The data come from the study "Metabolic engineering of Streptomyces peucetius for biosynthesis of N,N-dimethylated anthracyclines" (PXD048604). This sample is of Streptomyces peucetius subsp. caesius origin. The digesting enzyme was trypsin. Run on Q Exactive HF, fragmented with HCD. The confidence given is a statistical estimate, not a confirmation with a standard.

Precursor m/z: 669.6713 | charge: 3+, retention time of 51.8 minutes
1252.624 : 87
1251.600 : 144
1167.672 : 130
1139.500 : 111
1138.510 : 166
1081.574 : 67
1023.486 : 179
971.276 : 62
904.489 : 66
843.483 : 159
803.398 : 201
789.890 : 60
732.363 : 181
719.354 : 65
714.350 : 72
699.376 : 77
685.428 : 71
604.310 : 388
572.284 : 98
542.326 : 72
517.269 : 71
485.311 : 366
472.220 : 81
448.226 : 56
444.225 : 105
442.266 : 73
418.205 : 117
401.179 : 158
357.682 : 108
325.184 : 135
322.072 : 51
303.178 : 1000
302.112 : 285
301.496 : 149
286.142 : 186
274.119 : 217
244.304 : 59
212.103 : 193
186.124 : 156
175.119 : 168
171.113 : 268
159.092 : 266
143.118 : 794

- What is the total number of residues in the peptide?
  It contains 18 residues.

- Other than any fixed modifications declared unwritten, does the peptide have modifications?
  No.

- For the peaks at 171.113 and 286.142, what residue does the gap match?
  Peak-to-peak difference 115.029; matches aspartate (D), residue mass 115.027.

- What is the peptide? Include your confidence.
  1. AVDWVGKLDGYAQSVDQR	99%

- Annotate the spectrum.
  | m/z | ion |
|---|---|
| 175.119 | y1 |
| 303.178 | y2 |
| 418.205 | y3 |
| 517.269 | y4 |
| 604.310 | y5 |
| 732.363 | y6 |
| 803.398 | y7 |
| 1023.486 | y9 |
| 1138.510 | y10 |
| 1251.600 | y11 |
| 171.113 | b2 |
| 286.142 | b3 |
| 472.220 | b4 |
| 401.179 | y3-NH3 |
| 714.350 | y6-H2O |
| 357.682 | y6-H2O++ |
| 143.118 | a2 |
| 444.225 | a4 |
| 186.124 | int. GK |
| 274.119 | int. DW-CO |
| 302.112 | int. DW |
| 159.092 | immonium W |

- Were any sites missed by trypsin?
  Missed sites: 1, after K7.

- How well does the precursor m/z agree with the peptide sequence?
  Calculation gives m/z 669.6692, hence an error of +3.1 ppm.

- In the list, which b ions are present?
  b2, b3 and b4.

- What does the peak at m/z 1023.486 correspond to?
  Peak at m/z 1023.486, assigned y9: the last 9 residues (GYAQSVDQR), charge 1+.